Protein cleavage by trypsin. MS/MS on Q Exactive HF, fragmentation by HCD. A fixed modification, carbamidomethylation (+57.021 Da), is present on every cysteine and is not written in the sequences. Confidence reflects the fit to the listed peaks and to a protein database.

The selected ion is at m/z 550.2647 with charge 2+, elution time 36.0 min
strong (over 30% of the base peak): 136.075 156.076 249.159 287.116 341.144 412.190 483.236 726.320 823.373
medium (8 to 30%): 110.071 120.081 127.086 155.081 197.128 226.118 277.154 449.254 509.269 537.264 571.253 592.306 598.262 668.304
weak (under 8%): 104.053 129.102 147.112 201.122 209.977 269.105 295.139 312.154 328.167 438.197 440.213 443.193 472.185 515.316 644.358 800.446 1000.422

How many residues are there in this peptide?
10 residues in total.

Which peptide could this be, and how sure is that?
YIPGADPVMH (99%)

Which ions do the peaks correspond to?
249.159 = a2; 341.144 = int. PGAD; 156.076 = y1; 136.075 = Y immonium; 412.190 = y8^2; 483.236 = y4; 726.320 = y7; 823.373 = y8; 287.116 = y2; 110.071 = H immonium; 155.081 = int. PG; 537.264 = int. PGADPV; 226.118 = int. PGA; 197.128 = int. PV; 277.154 = b2; 598.262 = y5; 127.086 = int. PG-28; 328.167 = int. PVM; 438.197 = int. PGADP; 269.105 = y2-18; 312.154 = int. DPV; 104.053 = M immonium; 443.193 = int. DPVM

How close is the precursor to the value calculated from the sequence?
Compared with the calculated m/z (550.2657), the error amounts to -1.8 ppm.

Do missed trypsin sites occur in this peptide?
Zero.

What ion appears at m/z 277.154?
The ion b2 accounts for m/z 277.154: the first 2 residues (YI), charge 1+.